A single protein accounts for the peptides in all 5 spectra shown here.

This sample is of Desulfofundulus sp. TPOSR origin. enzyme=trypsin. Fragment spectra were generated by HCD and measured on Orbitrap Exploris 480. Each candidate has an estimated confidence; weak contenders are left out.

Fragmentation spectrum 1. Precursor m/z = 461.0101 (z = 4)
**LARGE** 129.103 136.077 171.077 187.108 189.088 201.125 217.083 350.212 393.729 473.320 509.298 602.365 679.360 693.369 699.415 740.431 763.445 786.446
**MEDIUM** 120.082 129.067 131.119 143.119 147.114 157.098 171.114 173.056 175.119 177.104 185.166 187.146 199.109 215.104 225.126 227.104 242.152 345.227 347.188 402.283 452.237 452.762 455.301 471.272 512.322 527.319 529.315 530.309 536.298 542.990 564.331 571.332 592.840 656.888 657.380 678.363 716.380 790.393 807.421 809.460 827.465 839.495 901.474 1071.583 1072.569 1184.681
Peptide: TDVGGVKIGLDSPEAVRK
Conf.: very high
Next best: none in contention
Fragment matches: [(129.103, "y1-H2O"), (143.119, "IG-CO internal"), (147.114, "y1"), (157.098, "VG internal"), (171.114, "IG internal"), (187.108, "DV-CO internal"), (189.088, "a2"), (199.109, "PE-CO internal"), (215.104, "DV internal"), (217.083, "b2"), (227.104, "PE internal"), (350.212, "y6²⁺"), (393.729, "y7²⁺"), (402.283, "y3"), (473.320, "y4"), (509.298, "y15³⁺"), (536.298, "y10²⁺"), (592.840, "y11²⁺"), (602.365, "y5"), (656.888, "y12²⁺"), (699.415, "y6"), (763.445, "y15²⁺"), (786.446, "y7"), (809.460, "b9-H2O"), (827.465, "b9"), (901.474, "y8"), (1071.583, "y10"), (1184.681, "y11")]

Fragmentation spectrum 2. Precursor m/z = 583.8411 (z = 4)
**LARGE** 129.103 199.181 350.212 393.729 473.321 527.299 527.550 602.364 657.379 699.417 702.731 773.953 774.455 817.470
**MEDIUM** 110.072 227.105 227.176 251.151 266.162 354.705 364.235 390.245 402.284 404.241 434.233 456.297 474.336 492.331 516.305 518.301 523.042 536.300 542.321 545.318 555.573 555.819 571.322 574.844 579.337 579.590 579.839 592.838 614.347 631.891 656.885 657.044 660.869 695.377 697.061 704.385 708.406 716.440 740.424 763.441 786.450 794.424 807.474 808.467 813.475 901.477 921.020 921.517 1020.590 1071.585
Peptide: ILHKTDVGGVKIGLDSPEAVRK
Conf.: very high
Next best: none in contention
Fragment matches: [(110.072, "imm(H)"), (129.103, "y1-H2O"), (199.181, "a2"), (227.105, "PE internal"), (227.176, "b2"), (251.151, "LH internal"), (266.162, "HK internal"), (350.212, "y6²⁺"), (354.705, "b6²⁺"), (364.235, "b3"), (393.729, "y7²⁺"), (402.284, "y3"), (404.241, "b7²⁺"), (456.297, "y4-NH3"), (473.321, "y4"), (492.331, "b4"), (516.305, "b15³⁺"), (527.299, "y20⁴⁺"), (527.550, "y20⁴⁺+i"), (536.300, "y10²⁺"), (542.321, "y16³⁺"), (545.318, "b16³⁺"), (555.573, "y21⁴⁺"), (555.819, "y21⁴⁺+i"), (574.844, "b11²⁺"), (579.337, "p-H2O⁴⁺"), (579.590, "p-NH3⁴⁺"), (579.839, "p-NH3⁴⁺+i"), (592.838, "y11²⁺"), (602.364, "y5"), (614.347, "y18³⁺"), (656.885, "y12²⁺"), (657.044, "y19³⁺"), (657.379, "y19³⁺+i"), (699.417, "y6"), (702.731, "y20³⁺"), (708.406, "b6"), (716.440, "b14²⁺"), (740.424, "y21³⁺"), (763.441, "y15²⁺"), (773.953, "b15²⁺"), (774.455, "b15²⁺+i"), (786.450, "y7"), (807.474, "b7"), (808.467, "b16-H2O²⁺"), (817.470, "b16²⁺"), (901.477, "y8"), (921.020, "y18²⁺"), (921.517, "b9"), (1020.590, "b10"), (1071.585, "y10")]

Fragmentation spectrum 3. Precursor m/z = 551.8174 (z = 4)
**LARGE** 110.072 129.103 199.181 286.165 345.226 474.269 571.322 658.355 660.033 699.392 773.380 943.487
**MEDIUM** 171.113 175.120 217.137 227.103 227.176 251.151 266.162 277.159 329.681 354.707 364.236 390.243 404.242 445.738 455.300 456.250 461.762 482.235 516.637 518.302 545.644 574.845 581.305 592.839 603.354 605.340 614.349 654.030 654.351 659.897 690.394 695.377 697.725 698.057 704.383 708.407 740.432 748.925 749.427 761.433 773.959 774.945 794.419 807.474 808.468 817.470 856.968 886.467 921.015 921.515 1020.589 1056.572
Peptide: ILHKTDVGGVKIGLDSPEAVR
Conf.: very high
Next best: none in contention
Fragment matches: [(110.072, "imm(H)"), (171.113, "IG internal"), (175.120, "y1"), (199.181, "a2"), (227.103, "PE internal"), (227.176, "b2"), (251.151, "LH internal"), (266.162, "HK internal"), (277.159, "y5-H2O²⁺"), (286.165, "y5²⁺"), (329.681, "y6²⁺"), (345.226, "y3"), (354.707, "b6²⁺"), (364.236, "b3"), (404.242, "b7²⁺"), (474.269, "y4"), (482.235, "HKTD internal"), (571.322, "y5"), (574.845, "b11²⁺"), (592.839, "y11²⁺"), (614.349, "y18³⁺"), (658.355, "y6"), (659.897, "b13²⁺"), (660.033, "y19³⁺"), (690.394, "b6-H2O"), (697.725, "y20³⁺"), (698.057, "y20³⁺+i"), (699.392, "y14²⁺"), (708.407, "b6"), (748.925, "y15²⁺"), (749.427, "y15²⁺+i"), (773.380, "y7"), (773.959, "b15²⁺"), (807.474, "b7"), (808.468, "b16-H2O²⁺"), (817.470, "b16²⁺"), (856.968, "y17²⁺"), (886.467, "y8"), (921.015, "y18²⁺"), (921.515, "b9"), (943.487, "y9"), (1020.589, "b10"), (1056.572, "y10")]

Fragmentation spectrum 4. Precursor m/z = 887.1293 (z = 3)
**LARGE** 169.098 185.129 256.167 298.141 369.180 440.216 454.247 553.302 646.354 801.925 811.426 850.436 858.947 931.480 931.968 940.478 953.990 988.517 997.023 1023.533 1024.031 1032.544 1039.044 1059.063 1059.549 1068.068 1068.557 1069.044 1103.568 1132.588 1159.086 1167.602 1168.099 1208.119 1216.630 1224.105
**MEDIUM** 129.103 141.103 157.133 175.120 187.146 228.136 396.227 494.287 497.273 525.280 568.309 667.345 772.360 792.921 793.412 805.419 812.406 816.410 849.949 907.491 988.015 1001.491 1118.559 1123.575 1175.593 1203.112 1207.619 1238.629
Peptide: GGLPAEAALYNPVDVLGDARADRYR
Conf.: very high
Next best: none in contention
Fragment matches: [(141.103, "PA-CO internal"), (157.133, "AL-CO internal"), (169.098, "PA internal"), (175.120, "y1"), (185.129, "AL internal"), (228.136, "b3"), (256.167, "AAL internal"), (298.141, "PAE internal"), (369.180, "PAEA internal"), (396.227, "b5"), (440.216, "PAEAA internal"), (454.247, "y7²⁺"), (494.287, "y3"), (553.302, "PAEAAL internal"), (646.354, "y11²⁺"), (667.345, "b8"), (792.921, "y14-H2O²⁺"), (793.412, "y14-NH3²⁺"), (801.925, "y14²⁺"), (811.426, "y22³⁺"), (849.949, "y15-H2O²⁺"), (850.436, "y15-NH3²⁺"), (858.947, "y15²⁺"), (907.491, "y7"), (931.480, "y16-H2O²⁺"), (931.968, "y16-NH3²⁺"), (940.478, "y16²⁺"), (988.015, "y17-H2O²⁺"), (988.517, "y17-NH3²⁺"), (997.023, "y17²⁺"), (1023.533, "y18-H2O²⁺"), (1024.031, "y18-NH3²⁺"), (1032.544, "y18²⁺"), (1059.063, "y19-H2O²⁺"), (1059.549, "y19-NH3²⁺"), (1068.068, "y19²⁺"), (1123.575, "y20-H2O²⁺"), (1132.588, "y20²⁺"), (1159.086, "y21-H2O²⁺"), (1168.099, "y21²⁺"), (1175.593, "y10-NH3"), (1207.619, "y22-H2O²⁺"), (1208.119, "y22-NH3²⁺"), (1216.630, "y22²⁺")]

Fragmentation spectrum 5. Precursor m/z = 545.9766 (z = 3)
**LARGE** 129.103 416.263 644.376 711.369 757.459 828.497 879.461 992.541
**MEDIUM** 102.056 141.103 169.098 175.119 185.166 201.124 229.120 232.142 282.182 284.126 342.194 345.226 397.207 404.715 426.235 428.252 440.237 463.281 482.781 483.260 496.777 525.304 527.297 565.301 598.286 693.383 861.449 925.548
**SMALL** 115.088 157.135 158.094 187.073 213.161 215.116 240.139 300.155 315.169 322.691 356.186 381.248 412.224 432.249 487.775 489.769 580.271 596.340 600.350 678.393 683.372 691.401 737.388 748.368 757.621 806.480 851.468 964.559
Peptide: GEKPADLPALVEAIGR
Conf.: very high
Next best: none in contention
Fragment matches: [(102.056, "imm(E)"), (141.103, "PA-CO internal"), (158.094, "y1-NH3"), (169.098, "PA internal"), (175.119, "y1"), (185.166, "LV-CO internal"), (187.073, "b2"), (201.124, "DL-CO internal"), (213.161, "LV internal"), (215.116, "y2-NH3"), (229.120, "DL internal"), (232.142, "y2"), (282.182, "LPA internal"), (284.126, "PAD internal"), (300.155, "ADL internal"), (315.169, "b3"), (322.691, "y6²⁺"), (345.226, "y3"), (356.186, "b7²⁺"), (381.248, "PALV internal"), (397.207, "PADL internal"), (404.715, "b8²⁺"), (412.224, "b4"), (416.263, "y4"), (426.235, "EKPA internal"), (440.237, "b9²⁺"), (463.281, "y9²⁺"), (483.260, "b5"), (487.775, "b10-H2O²⁺"), (496.777, "b10²⁺"), (527.297, "y5-H2O"), (565.301, "PADLPA internal"), (580.271, "b6-H2O"), (598.286, "b6"), (644.376, "y6"), (683.372, "a7"), (711.369, "b7"), (757.459, "y7"), (828.497, "y8"), (851.468, "a9"), (861.449, "b9-H2O"), (879.461, "b9"), (925.548, "y9"), (992.541, "b10")]

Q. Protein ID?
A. Acetyltransferase (SAMN02745219_01243, A0A1M6ELP2, Desulfofundulus thermosubterraneus).

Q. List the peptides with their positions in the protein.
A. GGLPAEAALYNPVDVLGDARADRYR (309-333), ILHKTDVGGVKIGLDSPEAVR (506-526), ILHKTDVGGVKIGLDSPEAVRK (506-527), TDVGGVKIGLDSPEAVRK (510-527), GEKPADLPALVEAIGR (620-635).

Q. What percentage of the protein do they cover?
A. Of the 671 residues in the protein, the peptides cover 63, or 9%.